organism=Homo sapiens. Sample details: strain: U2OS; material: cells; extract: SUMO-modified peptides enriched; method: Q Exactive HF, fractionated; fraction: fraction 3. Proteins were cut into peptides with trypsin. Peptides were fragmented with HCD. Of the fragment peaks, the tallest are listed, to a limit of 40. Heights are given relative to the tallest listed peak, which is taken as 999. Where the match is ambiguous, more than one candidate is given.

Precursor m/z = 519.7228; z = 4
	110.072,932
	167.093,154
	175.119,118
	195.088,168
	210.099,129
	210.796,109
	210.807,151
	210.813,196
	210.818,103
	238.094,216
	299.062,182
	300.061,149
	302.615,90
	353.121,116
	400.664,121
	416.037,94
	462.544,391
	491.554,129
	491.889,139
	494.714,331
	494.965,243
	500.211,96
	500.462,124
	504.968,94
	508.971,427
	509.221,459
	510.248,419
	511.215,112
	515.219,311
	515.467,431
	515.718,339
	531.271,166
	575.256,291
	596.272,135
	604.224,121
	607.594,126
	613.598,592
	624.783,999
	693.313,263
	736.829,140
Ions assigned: y1 +R 175.119, y4 +PVC(cam) 531.271, y8 2+ 510.248, y10 2+ +GD 596.272, y11 2+ +G 624.783, y12 2+ +H 693.313, y12 3+ 462.544, y13 2+ +S 736.829, y13 3+ 491.554, y16 3+ +GGH 575.256, y17 3+ +D 613.598, y18 4+ +H 494.714, b2 +(carb)-GH 238.094, b3 +D 353.121, b6 +GGH 604.224, b6 2+ 302.615, a2 210.099, parent-H2O 4+ 515.219, parent-NH3 4+ 515.467, internal GH-CO 167.093, internal GH 195.088, H immonium 110.072, y13 3+ isotope 491.889, y18 4+ isotope 494.965, parent-NH3 4+ isotope 515.718
Candidates, best first:
1. (carb)-GHDGGHSHGGDMSNRPVC(cam)R (confident, 99%)
Calculated monoisotopic mass: 2074.8558 Da; Intensity explained: 74%; Bonds covered: 10 of 18; Protein: Serine/threonine-protein phosphatase 1 regulatory subunit 10 (PPP1R10, Q96QC0); Location: 895-913; Precursor neutral mass: 2074.862 Da